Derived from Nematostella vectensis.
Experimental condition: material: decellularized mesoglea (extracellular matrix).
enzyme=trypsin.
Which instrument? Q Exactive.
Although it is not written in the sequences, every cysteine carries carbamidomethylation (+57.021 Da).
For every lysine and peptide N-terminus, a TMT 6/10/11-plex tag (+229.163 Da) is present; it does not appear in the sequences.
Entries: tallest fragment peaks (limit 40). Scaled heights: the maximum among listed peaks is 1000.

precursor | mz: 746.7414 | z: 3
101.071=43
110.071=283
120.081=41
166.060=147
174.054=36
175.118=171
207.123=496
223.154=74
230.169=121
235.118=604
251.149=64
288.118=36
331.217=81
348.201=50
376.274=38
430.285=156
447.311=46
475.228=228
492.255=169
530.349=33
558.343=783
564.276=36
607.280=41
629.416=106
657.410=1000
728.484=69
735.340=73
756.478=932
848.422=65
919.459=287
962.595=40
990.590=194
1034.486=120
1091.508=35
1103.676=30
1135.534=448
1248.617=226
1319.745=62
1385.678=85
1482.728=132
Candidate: TVQVVPHITDAIQDW[Dioxidation]VR, 90%
Modified residues: dioxidation on W15
Precursor error: +0.7 ppm
Bonds covered: 15 of 16
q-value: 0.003
Measured neutral mass: 2237.202 Da
Order not shown by the fragments: W15-V16
Peak identities: {"b4+": 657.410, "b5+": 756.478, "b3+": 558.343, "int(PH)": 235.118, "int(PH-CO)": 207.123, "y9+": 1135.534, "y7+": 919.459, "imm. H": 110.071, "y3-NH3+": 475.228, "y10+": 1248.617, "b7+": 990.590, "y1+": 175.118, "y3+": 492.255, "b2+": 430.285, "y12+": 1482.728, "whole tag": 230.169, "y8+": 1034.486, "a4+": 629.416, "y11+": 1385.678, "b1+": 331.217, "int(HI-CO)": 223.154, "y5+": 735.340, "a5+": 728.484, "y6+": 848.422, "int(HI)": 251.149, "b10+": 1319.745, "int(PHI)": 348.201, "imm. Q": 101.071, "y4+": 607.280, "a7+": 962.595, "int(TDA)": 288.118, "int(PHITD)": 564.276, "a3+": 530.349, "b8+": 1103.676}